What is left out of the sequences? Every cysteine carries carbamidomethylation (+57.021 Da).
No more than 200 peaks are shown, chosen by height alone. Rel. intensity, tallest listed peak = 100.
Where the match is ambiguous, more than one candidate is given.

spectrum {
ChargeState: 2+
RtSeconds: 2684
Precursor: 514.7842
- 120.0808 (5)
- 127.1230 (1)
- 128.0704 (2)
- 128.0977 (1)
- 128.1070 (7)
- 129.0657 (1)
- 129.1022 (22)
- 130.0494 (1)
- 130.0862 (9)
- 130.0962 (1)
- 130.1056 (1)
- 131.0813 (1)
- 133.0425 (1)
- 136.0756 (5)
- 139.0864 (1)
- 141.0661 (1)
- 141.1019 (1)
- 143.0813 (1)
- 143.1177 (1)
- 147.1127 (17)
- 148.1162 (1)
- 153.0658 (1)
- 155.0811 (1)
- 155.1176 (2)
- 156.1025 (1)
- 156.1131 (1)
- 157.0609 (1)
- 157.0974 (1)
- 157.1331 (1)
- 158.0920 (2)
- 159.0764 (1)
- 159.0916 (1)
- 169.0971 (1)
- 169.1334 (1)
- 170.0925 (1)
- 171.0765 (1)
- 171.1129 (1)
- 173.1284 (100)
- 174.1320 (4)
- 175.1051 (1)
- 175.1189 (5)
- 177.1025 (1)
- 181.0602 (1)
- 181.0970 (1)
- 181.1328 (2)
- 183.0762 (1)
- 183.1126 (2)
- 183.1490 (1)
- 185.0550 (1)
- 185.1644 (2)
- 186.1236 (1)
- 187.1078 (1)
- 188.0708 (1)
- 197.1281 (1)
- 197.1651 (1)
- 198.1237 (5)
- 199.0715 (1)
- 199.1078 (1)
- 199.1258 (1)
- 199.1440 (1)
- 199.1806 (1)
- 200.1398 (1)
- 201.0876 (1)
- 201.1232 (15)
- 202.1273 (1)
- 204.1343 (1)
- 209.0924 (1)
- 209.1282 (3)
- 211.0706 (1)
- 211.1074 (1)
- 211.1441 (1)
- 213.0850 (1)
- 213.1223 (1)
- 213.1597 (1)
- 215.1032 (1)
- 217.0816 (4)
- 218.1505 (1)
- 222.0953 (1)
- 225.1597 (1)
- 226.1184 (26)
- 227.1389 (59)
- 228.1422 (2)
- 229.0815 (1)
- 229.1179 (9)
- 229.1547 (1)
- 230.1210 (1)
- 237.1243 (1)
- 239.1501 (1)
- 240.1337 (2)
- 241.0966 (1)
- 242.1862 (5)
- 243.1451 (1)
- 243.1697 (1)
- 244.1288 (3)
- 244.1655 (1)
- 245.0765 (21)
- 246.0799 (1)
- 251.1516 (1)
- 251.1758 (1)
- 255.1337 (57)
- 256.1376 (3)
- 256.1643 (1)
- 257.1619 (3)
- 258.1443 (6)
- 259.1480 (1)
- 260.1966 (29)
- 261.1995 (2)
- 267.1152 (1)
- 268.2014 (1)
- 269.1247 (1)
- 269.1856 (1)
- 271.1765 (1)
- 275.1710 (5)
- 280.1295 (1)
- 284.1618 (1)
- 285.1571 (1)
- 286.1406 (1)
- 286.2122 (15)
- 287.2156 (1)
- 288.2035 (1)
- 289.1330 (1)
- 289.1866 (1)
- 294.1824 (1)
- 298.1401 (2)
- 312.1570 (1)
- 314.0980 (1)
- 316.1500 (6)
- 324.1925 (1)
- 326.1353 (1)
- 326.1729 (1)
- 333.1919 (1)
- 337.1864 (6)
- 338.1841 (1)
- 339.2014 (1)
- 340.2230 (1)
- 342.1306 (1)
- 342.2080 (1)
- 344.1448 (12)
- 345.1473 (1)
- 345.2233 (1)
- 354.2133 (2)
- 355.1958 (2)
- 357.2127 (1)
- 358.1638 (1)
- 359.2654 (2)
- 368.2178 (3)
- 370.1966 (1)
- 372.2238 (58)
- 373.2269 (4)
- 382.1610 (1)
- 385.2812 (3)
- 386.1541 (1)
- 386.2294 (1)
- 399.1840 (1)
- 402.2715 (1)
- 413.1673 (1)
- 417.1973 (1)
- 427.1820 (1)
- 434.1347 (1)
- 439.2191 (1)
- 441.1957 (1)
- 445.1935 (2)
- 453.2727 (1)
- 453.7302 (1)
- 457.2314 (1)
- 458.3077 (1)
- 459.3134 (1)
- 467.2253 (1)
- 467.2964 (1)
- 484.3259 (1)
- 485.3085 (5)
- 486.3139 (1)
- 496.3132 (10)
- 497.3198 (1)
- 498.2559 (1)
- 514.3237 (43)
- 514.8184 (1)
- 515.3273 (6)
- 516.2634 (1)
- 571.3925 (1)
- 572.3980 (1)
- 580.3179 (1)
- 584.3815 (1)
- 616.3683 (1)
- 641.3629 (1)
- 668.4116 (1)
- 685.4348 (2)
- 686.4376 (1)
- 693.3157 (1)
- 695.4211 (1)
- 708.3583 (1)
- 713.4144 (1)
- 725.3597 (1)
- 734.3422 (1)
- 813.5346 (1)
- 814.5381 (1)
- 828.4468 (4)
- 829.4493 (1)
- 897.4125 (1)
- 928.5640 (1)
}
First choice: SIDEVIPQK, 99%
Modifications: none; Chemical formula: C45H77N11O16; Intensity explained: 41%; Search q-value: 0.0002; Protein: prolyl oligopeptidase (TDE_1195, Q73NF8); Location: 315-323; Observed mass: 1027.554 Da; Residues whose order the peaks leave open: S1-I2
Annotated peaks: 129.10 y1-H2O, 130.09 y1-NH3, 147.11 y1, 148.12 y1 isotope, 173.13 a2, 174.13 a2 isotope, 183.11 b2-H2O, 201.12 b2, 202.13 b2 isotope, 257.16 y2-H2O, 258.14 y2-NH3, 259.15 y2-NH3 isotope, 275.17 y2, 298.14 b3-H2O, 316.15 b3, 326.14 internal DEV-H2O, 339.20 internal IPQ, 344.14 internal DEV, 345.15 internal DEV isotope, 354.21 y3-H2O, 355.20 y3-NH3, 357.21 y6++, 358.16 internal IDE, 372.22 y3, 373.23 y3 isotope, 417.20 a4, 427.18 b4-H2O, 445.19 b4, 457.23 internal IDEV, 467.30 y4-H2O, 485.31 y4, 486.31 y4 isotope, 584.38 y5, 713.41 y6, 828.45 y7, 829.45 y7 isotope
Probable co-eluting peptide: VDKNLLGIR (2+), giving 175.12 y1, 215.10 b2, 288.20 y2, 345.22 y3, 458.31 y4, 571.39 y5, 685.43 y6, 813.53 y7

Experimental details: The sample analysed here came from Treponema denticola ATCC 35405. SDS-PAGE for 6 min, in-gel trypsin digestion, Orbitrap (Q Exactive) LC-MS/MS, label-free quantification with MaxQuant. Recorded for this sample: strain: ATCC 35405. Digestion protease: trypsin. Acquisition instrument: Q Exactive.